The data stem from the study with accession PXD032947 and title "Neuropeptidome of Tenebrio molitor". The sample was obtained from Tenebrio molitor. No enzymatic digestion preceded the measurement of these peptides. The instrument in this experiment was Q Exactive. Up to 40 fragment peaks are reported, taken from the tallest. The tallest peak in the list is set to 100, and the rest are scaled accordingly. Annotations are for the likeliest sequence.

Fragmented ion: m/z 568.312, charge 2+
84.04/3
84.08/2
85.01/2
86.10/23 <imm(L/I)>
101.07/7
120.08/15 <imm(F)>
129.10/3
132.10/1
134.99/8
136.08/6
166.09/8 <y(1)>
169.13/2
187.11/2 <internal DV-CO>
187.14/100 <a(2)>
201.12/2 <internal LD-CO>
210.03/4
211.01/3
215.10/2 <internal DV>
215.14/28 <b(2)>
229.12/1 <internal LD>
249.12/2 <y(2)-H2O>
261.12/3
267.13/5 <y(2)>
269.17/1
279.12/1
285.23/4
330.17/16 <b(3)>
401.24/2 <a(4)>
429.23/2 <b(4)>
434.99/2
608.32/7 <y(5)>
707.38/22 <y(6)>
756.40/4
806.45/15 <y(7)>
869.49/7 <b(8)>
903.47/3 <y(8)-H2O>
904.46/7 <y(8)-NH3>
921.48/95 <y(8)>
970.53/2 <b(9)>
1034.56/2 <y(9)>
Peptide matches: {"TLDVVRANTF": "99%"}
PTMs: none | Elemental formula: C50H82N14O16 | Calculated mass: 1134.6033 Da | Matched intensity: 87% | Bond coverage: 7 of 9 | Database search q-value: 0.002 | Taxon: Tenebrio molitor | Observed mass: 1134.609 Da | Residues whose order the peaks leave open: R6-N8